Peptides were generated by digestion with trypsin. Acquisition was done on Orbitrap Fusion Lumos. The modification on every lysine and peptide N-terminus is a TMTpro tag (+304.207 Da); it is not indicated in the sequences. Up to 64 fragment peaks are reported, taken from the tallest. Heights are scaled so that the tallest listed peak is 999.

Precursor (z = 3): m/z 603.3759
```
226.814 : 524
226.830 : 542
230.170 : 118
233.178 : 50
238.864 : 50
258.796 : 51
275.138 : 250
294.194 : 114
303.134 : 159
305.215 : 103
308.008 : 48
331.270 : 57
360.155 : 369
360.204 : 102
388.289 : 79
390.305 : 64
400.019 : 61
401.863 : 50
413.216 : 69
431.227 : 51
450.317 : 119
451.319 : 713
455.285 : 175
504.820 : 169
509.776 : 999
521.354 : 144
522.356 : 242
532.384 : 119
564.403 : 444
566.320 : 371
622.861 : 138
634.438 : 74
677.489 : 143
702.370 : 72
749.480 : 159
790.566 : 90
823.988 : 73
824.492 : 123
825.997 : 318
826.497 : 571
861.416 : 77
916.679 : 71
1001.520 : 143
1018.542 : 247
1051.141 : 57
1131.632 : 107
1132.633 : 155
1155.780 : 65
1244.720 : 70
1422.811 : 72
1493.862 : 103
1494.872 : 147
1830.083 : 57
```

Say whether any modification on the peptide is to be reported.
None.

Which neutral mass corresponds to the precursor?
1807.106 Da, calculated as (m/z − 1.00728) × 3.

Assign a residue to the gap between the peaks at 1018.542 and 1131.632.
The difference is 113.090, which corresponds to leucine or isoleucine (L/I), residue mass 113.084.

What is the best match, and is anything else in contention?
REELADLILK
Conf.: near certain, 99%

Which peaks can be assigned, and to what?
b6^2 (509.776); y1 (451.319); y2 (564.403); b7^2 (566.320); b6 (1018.542); DLIL internal (455.285); y3 (677.489); b6-NH3 (1001.520); b8^2 (622.861); b7 (1131.632); intact tag (305.215); b3^2 (360.204); y4 (790.566); b3-NH3 (702.370); b8 (1244.720)

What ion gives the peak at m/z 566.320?
The peak at m/z 566.320 belongs to b7^2, i.e. the first 7 residues (REELADL), charge 2+.